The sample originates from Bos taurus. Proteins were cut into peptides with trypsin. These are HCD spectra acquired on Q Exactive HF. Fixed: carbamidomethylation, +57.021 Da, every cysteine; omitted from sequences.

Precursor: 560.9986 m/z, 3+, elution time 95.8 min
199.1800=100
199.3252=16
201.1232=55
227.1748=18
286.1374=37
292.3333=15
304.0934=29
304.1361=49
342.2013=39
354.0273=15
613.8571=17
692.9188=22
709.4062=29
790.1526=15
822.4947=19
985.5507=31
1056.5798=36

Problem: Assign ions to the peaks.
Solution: {"199.1800": "a2", "227.1748": "b2", "286.1374": "internal DIG", "342.2013": "b3", "613.8571": "y11++", "709.4062": "y6", "822.4947": "y7", "985.5507": "y8", "1056.5798": "y9"}

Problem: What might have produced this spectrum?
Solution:
1) ILDIGLAYINHLVAR (0.99)